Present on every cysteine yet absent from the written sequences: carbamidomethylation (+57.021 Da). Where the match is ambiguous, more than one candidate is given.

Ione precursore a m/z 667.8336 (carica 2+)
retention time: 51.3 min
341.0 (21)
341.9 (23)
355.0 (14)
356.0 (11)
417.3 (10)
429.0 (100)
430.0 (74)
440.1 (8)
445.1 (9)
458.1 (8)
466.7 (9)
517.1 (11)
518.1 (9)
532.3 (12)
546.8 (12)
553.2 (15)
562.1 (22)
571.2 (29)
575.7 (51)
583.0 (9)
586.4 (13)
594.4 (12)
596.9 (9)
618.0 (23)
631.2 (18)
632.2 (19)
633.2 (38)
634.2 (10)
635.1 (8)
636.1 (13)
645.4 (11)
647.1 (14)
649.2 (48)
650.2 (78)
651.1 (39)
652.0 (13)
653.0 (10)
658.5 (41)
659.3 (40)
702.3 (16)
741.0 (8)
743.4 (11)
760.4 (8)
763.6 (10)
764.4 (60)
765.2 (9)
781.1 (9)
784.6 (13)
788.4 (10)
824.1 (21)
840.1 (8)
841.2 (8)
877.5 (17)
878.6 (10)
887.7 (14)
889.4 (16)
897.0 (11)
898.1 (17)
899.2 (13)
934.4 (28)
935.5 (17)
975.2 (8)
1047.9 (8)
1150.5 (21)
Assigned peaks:
y3 +ELR	417.3
y4 +D	532.3
y5 +T	633.2
y6 +M	764.4
y7 +I	877.5
y8 +G	934.4
y10 +SE	1150.5
y10^2	575.7
b5	458.1
b6 +I	571.2
b7 +M	702.3
b5-H2O	440.1
b6-H2O	553.2
p-H2O^2	658.5
y5+i	634.2
y7+i	878.6
y8+i	935.5
Possible peptides:
- AISEGIMTDELR: 99%
Calculated monoisotopic mass: 1333.6548 Da
Error: -1.6 ppm
Matched intensity: 30%
Bond coverage: 7 of 11
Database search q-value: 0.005
Precursor neutral mass: 1333.653 Da
Termini: one end was not made by the enzyme
Order not shown by the fragments: A1-I2, S3-E4, E10-R12

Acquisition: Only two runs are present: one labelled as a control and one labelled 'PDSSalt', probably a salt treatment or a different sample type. The proteins had been digested by trypsin. Which fragmentation method? CID. Fragment m/z values are accurate only to about 0.5.